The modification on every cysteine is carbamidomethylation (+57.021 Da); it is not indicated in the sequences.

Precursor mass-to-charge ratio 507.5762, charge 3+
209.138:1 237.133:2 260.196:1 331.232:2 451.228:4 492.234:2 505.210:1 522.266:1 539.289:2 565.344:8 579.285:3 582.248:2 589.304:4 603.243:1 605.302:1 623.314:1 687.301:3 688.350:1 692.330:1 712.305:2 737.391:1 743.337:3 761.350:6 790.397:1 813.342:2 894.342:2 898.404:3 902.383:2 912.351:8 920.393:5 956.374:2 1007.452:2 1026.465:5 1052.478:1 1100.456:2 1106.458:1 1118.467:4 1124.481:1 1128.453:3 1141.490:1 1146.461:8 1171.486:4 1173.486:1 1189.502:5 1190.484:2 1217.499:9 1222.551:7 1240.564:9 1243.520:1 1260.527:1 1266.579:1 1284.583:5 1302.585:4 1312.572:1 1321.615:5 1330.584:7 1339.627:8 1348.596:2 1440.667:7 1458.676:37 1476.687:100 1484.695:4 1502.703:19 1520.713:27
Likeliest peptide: HVVDATHGDPHALK, carrying an aluminium ion in place of three protons (+23.958 Da) at an undetermined site
Probability: 40%
Alternatives: something else (60%)
Measured neutral mass: 1519.707 Da
Assigned peaks:
| m/z | ion |
|---|---|
| 209.138 | a2 |
| 237.133 | b2 |
| 260.196 | y2 |
| 331.232 | y3 |
| 451.228 | b4 |
| 522.266 | b5 |
| 565.344 | y5 |
| 605.302 | b6-H2O |
| 623.314 | b6 |
| 687.301 | y6-NH3 |
| 692.330 | y13++ |
| 743.337 | y7-H2O |
| 761.350 | y7 |
| 898.404 | y8 |
| 956.374 | b9 |
| 1052.478 | y10-H2O |
| 1190.484 | b11 |
| 1243.520 | b12-H2O |
| 1266.579 | y12-H2O |
| 1284.583 | y12 |
| 1520.713 | precursor |

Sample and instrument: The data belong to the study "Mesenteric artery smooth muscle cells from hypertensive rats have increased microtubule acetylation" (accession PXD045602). The sample comes from Rattus norvegicus. Recorded for this sample: material: mesenteric artery; extract: anti-acetylated tubulin immunoprecipitation, trypsin and Glu-C digest. The sample was digested using trypsin. Note that the instrument was timsTOF Pro. The peak lists were processed by MaxQuant, which moves fragments of known charge to their 1+ m/z.